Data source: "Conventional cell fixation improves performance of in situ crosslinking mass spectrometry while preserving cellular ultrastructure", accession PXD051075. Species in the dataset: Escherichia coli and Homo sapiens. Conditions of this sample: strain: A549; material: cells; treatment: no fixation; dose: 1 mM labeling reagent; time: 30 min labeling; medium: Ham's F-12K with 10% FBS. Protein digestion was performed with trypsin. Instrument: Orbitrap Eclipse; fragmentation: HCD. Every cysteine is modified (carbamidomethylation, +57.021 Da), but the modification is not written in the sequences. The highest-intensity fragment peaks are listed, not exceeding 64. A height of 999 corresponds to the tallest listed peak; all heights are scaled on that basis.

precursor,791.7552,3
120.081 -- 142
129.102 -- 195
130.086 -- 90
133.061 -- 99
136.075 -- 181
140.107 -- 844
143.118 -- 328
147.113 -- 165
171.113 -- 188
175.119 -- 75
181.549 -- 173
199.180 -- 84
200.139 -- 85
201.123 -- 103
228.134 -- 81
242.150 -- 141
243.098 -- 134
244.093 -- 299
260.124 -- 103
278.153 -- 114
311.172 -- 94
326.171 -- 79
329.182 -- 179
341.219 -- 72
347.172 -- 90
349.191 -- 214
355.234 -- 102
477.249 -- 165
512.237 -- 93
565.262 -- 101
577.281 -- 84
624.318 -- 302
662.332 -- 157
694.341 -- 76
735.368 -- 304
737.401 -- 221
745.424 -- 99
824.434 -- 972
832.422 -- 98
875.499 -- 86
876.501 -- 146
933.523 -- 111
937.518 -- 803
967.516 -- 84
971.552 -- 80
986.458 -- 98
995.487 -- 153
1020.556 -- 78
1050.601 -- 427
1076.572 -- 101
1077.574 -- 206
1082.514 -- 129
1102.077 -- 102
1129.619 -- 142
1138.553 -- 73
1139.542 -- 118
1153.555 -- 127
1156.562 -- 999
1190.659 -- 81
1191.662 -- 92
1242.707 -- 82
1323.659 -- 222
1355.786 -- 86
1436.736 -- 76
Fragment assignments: 147.11 -> y1 +K; 278.15 -> y2 +M; 349.19 -> y3 +A; 477.25 -> y4 +Q; 624.32 -> y5 +F; 737.40 -> y6 +L; 824.43 -> y7 +S; 937.52 -> y8 +I; 1050.60 -> y9 +L; 1102.08 -> y19^2+; 171.11 -> b2 +AV; 329.18 -> b4 +TG; 735.37 -> b7 +YKD; 832.42 -> b8 +P; 995.49 -> b9 +Y; 1082.51 -> b10 +S; 1139.54 -> b11 +G; 1323.66 -> b12 +K[+56.0262]; 662.33 -> b12^2+; 1436.74 -> b13 +L; 129.10 -> y1-18; 130.09 -> y1-17; 311.17 -> b4-18; 143.12 -> a2; 201.12 -> internal VT; 242.15 -> internal GK[+56.0262]; 347.17 -> internal FQA; 355.23 -> internal GK[+56.0262]L; 120.08 -> F immonium; 136.08 -> Y immonium
Peptide call: AVTGYKDPYSGK[+56.0262]LISLFQAMK
P(correct): 0.90
Theoretical neutral mass: 2372.2450 Da; Error: -0.5 ppm; Matched intensity: 56%; Cleavages seen: 16 of 20; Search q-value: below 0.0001; Protein match: Plectin (PLEC, Q15149); Location: 4147-4167; Neutral mass: 2372.244 Da